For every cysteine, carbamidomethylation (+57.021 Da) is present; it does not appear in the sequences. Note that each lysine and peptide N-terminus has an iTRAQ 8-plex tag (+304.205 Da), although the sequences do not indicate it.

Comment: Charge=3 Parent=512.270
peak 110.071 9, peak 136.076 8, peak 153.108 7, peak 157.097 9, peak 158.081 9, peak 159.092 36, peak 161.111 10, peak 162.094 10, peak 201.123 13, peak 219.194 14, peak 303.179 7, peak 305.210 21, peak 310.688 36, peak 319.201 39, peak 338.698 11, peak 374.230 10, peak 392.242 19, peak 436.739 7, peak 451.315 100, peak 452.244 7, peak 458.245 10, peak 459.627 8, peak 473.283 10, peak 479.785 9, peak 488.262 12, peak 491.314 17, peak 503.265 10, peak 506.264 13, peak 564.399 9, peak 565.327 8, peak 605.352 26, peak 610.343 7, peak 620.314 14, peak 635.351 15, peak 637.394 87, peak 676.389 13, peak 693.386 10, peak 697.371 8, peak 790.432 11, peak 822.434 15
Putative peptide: DAEFASHALNR, probability 0.90
Modified residues: only the fixed ones
Molecular formula: C59[13C]7H103N20[15N]O21
Calculated mass: 1533.7843 Da
Backbone bonds with an ion: 4 of 10
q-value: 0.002
Source protein: UBX domain-containing protein (PTTT1_LOCUS4236, A0A8J9X171)
Residues: 211-221
Protein's organism: Phaeodactylum tricornutum
Stretches of unproven order: D1-E3, F4-A5, A8-R11
Explained peaks: 110.071 [immonium H], 305.210 [tag ion], 392.242 [a1], 458.245 [y8(2+)], 473.283 [y4], 506.264 [p-18(3+)], 610.343 [y5], 620.314 [b3], 697.371 [y6]

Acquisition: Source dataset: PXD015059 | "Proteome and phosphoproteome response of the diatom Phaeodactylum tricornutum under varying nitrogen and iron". The sample is from Phaeodactylum tricornutum. Sample conditions: material: cells. Protein cleavage by trypsin. Acquisition instrument: LTQ Orbitrap Velos.